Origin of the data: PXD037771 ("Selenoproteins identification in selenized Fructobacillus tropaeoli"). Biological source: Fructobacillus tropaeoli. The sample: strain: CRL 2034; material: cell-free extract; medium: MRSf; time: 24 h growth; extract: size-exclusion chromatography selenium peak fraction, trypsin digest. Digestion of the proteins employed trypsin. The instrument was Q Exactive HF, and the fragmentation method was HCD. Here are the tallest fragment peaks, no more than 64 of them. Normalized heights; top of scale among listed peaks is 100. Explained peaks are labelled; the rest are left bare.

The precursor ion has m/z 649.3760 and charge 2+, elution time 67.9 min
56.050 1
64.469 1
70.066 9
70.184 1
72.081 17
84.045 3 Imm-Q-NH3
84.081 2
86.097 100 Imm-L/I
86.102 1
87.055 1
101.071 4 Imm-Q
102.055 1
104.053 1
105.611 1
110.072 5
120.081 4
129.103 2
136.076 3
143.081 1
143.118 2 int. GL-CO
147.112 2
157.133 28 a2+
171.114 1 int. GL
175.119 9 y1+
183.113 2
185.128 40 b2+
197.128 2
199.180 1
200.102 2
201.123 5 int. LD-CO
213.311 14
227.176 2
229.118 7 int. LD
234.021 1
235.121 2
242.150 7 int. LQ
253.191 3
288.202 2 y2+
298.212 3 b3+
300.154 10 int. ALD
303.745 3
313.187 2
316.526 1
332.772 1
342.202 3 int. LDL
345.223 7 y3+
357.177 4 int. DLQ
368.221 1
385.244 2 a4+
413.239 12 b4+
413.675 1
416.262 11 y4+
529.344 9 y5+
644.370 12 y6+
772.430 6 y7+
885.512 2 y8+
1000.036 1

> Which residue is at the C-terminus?
It is arginine (R).

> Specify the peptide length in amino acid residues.
It has 12 residues.

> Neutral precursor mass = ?
1296.737 Da, from (m/z − 1.00728) × 2.

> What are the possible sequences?
LALDLQDIAGLR (99%)

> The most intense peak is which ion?
Peak at m/z 86.097, assigned Imm-L/I: the immonium ion of leucine or isoleucine.

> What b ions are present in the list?
b2, b3 and b4.

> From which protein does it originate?
PpGpp synthetase catalytic domain (RelA/SpoT-type nucleotidyltranferase) (YjbM) (FTRO_0030250, A0A3F3GYI2), residues 64 to 75.

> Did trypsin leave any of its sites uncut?
None were missed.